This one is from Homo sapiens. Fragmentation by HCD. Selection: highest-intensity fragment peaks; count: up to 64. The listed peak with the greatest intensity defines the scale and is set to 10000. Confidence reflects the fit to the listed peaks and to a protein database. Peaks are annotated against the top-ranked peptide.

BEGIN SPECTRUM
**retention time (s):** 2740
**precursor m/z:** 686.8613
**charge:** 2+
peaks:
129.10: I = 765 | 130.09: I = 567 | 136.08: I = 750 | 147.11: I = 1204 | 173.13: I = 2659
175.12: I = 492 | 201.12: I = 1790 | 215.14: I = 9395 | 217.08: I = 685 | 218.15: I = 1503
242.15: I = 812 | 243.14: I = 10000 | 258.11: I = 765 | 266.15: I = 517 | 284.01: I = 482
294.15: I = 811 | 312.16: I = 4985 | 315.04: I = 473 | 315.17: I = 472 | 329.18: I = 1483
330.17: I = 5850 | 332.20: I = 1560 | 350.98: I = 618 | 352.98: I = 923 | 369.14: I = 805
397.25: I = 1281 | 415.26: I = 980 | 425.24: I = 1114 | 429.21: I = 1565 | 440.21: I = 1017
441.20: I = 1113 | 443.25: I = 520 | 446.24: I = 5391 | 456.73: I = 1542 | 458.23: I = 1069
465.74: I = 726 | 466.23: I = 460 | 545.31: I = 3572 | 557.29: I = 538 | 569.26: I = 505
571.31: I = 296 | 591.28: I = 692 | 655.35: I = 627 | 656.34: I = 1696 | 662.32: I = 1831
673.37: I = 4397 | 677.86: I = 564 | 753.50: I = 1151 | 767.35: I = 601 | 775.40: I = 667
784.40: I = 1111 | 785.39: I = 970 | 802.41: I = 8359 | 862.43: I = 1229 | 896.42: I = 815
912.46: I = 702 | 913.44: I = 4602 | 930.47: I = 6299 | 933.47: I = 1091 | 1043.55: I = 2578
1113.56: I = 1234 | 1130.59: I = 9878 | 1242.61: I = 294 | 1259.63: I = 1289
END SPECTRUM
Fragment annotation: 147.11 is y1+, 218.15 is y2+, 332.20 is y3+, 446.24 is y4+, 545.31 is y5+, 673.37 is y6+, 802.41 is y7+, 930.47 is y8+, 465.74 is y8++, 1043.55 is y9+, 1130.59 is y10+, 1259.63 is y11+, 243.14 is b2+, 330.17 is b3+, 443.25 is b4+, 571.31 is b5+, 129.10 is y1-H2O+, 130.09 is y1-NH3+, 201.12 is y2-NH3+, 315.17 is y3-NH3+, 429.21 is y4-NH3+, 656.34 is y6-NH3+, 784.40 is y7-H2O+, 785.39 is y7-NH3+, 912.46 is y8-H2O+, 913.44 is y8-NH3+, 456.73 is y8-H2O++, 1113.56 is y10-NH3+, 1242.61 is y11-NH3+, 312.16 is b3-H2O+, 425.24 is b4-H2O+, 215.14 is a2+, 415.26 is a4+, 677.86 is precursor-H2O++, 217.08 is ES internal, 242.15 is LQ internal, 258.11 is QE internal, 329.18 is SLQ internal, 458.23 is ESLQ internal
Possible identities: {"IESLQEQVNNAK": "99%"}
Theoretical neutral mass: 1371.6994 Da | Mass error: +6.3 ppm | Share of listed intensity explained: 82% | Source protein: Probable G-protein coupled receptor 156 (GPR156, Q8NFN8) | Species: Homo sapiens